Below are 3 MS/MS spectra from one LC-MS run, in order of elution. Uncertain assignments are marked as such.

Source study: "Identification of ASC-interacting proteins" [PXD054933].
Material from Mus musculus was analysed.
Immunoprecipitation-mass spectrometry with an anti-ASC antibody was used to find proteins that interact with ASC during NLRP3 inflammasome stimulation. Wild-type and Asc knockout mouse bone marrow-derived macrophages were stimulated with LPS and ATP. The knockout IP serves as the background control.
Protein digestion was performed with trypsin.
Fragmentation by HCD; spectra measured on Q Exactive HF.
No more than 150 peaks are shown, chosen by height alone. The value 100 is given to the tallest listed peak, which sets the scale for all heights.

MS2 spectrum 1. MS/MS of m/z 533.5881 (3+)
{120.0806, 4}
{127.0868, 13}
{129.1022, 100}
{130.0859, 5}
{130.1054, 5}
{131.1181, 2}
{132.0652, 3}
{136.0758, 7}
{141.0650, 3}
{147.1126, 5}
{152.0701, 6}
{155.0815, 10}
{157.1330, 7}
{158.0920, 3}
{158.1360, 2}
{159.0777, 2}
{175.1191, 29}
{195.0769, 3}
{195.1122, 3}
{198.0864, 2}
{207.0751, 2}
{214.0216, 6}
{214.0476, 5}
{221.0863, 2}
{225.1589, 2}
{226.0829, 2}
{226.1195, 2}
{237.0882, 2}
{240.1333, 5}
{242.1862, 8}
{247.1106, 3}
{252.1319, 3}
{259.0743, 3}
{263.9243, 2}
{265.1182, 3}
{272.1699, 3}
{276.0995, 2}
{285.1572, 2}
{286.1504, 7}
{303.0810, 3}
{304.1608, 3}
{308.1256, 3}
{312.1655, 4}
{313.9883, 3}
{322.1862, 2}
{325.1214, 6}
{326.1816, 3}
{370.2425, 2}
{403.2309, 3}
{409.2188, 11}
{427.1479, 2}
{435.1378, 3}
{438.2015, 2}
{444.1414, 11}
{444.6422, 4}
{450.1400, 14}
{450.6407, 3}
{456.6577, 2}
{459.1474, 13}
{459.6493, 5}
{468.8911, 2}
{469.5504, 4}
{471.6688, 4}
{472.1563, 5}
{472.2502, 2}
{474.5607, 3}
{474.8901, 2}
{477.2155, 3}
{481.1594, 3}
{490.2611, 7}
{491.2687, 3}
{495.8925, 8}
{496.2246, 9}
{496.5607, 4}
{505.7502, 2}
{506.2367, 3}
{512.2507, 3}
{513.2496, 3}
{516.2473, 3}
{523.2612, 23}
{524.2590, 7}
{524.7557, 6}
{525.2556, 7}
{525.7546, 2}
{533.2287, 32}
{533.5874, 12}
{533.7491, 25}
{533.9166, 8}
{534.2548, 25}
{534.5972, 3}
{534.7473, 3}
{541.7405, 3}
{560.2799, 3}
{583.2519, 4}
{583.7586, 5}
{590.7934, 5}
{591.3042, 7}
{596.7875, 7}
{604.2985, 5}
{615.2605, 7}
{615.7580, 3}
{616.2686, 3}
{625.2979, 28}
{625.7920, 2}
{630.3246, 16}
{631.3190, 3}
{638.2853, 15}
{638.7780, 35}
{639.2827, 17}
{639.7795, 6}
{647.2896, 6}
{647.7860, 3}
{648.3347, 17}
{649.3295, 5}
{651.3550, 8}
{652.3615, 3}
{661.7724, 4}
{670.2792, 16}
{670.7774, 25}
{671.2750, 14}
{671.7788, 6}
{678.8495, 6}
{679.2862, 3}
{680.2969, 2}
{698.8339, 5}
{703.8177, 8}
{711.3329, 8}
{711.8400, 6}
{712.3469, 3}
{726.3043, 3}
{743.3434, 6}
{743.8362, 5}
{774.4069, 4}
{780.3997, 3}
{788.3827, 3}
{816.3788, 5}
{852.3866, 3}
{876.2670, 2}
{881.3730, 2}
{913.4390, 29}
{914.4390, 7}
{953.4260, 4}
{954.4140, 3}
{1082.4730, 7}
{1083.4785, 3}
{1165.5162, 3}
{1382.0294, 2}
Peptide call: none found
Observed mass: 1597.742 Da

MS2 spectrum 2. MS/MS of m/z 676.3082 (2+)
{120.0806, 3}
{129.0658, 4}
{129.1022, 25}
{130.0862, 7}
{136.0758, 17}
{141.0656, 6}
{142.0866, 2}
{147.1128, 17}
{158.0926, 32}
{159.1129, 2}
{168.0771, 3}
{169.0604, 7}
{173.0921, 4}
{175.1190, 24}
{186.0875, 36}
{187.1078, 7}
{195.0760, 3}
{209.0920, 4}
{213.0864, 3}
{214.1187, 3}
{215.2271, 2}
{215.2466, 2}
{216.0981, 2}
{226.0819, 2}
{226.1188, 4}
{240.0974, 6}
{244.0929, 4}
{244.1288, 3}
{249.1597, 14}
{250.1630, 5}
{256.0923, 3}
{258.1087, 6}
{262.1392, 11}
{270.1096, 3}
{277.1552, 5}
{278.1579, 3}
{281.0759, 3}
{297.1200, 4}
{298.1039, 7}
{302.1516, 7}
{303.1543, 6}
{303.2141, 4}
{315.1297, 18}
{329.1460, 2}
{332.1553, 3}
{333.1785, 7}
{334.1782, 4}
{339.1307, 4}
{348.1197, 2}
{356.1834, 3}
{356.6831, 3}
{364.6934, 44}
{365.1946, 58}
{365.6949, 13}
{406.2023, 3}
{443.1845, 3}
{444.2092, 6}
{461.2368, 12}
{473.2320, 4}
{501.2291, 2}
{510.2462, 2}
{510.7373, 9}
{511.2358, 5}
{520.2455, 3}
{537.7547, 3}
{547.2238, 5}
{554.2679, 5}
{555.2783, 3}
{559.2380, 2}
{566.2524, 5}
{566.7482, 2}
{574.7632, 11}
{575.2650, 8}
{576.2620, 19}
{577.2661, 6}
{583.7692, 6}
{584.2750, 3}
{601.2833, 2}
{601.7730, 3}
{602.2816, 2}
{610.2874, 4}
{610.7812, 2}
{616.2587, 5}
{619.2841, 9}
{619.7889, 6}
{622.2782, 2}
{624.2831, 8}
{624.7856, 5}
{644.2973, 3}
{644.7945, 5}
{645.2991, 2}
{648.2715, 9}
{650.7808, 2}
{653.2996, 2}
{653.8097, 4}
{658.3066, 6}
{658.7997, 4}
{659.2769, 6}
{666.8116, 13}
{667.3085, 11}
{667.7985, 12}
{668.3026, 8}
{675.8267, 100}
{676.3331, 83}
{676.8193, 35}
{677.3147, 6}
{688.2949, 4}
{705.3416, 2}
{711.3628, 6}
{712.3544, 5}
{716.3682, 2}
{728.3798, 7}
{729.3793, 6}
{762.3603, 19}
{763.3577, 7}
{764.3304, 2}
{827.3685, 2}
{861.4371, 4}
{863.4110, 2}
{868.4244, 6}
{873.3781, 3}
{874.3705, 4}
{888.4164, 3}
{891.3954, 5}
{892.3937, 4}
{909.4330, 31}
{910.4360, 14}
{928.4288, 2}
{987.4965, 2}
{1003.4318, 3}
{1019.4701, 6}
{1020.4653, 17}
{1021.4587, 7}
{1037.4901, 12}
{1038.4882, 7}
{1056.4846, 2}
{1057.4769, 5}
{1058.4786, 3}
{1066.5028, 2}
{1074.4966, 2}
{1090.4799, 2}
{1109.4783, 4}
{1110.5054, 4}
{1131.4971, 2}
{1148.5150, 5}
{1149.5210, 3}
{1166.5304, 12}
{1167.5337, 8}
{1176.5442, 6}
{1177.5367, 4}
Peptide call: NAEQFK(cm)DQADK
Chance of being right: 75%
Observed mass: 1350.602 Da
Interpreted peaks: {"186.09": "b2", "158.09": "a2", "909.43": "y7", "129.10": "y1-H2O", "576.26": "y5", "762.36": "y6", "315.13": "b3", "147.11": "y1", "1020.47": "y8-NH3", "910.44": "y7 iso1", "1166.53": "y9", "461.24": "y4", "1037.49": "y8", "667.80": "prec-NH3²⁺", "262.14": "y2", "574.76": "y9-H2O²⁺", "619.28": "y10²⁺", "510.74": "y8-NH3²⁺", "575.27": "y9-H2O²⁺ iso1", "1167.53": "y9 iso1", "668.30": "prec-NH3²⁺ iso1", "333.18": "y3", "130.09": "y1-NH3", "169.06": "b2-NH3", "1038.49": "y8 iso1", "763.36": "y6 iso1", "298.10": "b3-NH3", "240.10": "EQ-H2O internal", "583.77": "y9²⁺", "619.79": "y10²⁺ iso1", "1019.47": "y8-H2O", "577.27": "y5 iso1", "258.11": "EQ internal", "444.21": "y4-NH3", "1148.52": "y9-H2O", "511.24": "y8-NH3²⁺ iso1", "334.18": "FK(cm) internal", "244.09": "DQ internal", "610.29": "y10-H2O²⁺", "297.12": "b3-H2O", "120.08": "immonium F", "443.18": "b4", "168.08": "b2-H2O", "584.28": "y9²⁺ iso1", "873.38": "b7-H2O", "1149.52": "y9-H2O iso1", "244.13": "y2-H2O", "329.15": "AEQ internal", "610.78": "y10-NH3²⁺", "1090.48": "b9", "510.25": "y8-H2O²⁺", "501.23": "K(cm)DQA internal", "559.24": "y5-NH3", "216.10": "DQ-CO internal"}

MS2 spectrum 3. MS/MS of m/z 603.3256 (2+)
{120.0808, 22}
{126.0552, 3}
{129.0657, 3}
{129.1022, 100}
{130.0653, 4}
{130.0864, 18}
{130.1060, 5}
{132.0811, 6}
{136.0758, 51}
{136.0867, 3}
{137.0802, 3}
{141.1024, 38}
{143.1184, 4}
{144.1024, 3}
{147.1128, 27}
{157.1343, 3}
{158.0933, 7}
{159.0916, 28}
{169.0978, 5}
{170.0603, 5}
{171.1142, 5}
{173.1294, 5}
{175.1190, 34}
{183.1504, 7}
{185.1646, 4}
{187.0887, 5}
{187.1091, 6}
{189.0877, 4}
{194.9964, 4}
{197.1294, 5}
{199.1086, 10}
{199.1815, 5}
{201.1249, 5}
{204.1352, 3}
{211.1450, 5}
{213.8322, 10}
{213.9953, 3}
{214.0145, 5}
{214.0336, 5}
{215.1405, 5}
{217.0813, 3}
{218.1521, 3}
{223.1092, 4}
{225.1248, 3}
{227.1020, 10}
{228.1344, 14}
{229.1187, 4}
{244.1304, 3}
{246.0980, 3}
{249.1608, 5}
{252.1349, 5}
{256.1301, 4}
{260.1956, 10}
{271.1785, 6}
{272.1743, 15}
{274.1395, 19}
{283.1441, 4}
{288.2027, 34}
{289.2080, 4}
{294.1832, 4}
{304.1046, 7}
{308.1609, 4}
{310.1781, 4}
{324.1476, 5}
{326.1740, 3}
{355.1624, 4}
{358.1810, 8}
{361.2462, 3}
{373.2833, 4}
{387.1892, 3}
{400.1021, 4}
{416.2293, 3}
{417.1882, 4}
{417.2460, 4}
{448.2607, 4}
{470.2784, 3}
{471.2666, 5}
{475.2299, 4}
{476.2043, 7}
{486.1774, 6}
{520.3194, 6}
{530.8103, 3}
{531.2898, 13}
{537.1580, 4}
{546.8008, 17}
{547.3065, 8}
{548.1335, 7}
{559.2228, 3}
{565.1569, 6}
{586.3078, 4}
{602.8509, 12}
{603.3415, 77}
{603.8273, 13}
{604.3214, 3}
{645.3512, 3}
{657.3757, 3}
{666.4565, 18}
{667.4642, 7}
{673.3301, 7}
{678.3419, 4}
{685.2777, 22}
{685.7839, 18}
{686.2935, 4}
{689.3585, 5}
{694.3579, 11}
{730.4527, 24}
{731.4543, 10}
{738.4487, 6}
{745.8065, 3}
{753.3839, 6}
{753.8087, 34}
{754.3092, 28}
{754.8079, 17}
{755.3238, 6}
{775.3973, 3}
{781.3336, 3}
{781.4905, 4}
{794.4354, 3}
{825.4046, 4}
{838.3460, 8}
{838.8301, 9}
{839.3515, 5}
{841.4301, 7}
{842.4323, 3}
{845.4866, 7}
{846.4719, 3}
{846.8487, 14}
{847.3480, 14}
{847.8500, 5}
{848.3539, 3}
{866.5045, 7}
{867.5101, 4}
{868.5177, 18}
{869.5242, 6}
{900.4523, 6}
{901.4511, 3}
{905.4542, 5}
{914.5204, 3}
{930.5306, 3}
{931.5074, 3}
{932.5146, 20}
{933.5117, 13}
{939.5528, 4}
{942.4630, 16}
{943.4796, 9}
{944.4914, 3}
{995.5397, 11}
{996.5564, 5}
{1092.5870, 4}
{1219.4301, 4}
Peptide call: SK(cm)SDPIM(ox)LLK
Chance of being right: 40%
Observed mass: 1204.637 Da
Interpreted peaks: {"129.10": "y1-H2O", "147.11": "y1", "730.45": "y6", "932.51": "y8", "274.14": "b2", "666.46": "y6-CH4SO", "130.09": "y1-NH3", "868.52": "y8-CH4SO", "933.51": "y8 iso1", "995.54": "b9-CH4SO", "260.20": "y2", "731.45": "y6 iso1", "845.49": "y7", "667.46": "y6-CH4SO iso1", "476.20": "b4", "520.32": "y4", "869.52": "y8-CH4SO iso1", "130.11": "y1-H2O iso1", "256.13": "b2-H2O", "417.19": "b7²⁺", "373.28": "y3", "914.52": "y8-H2O"}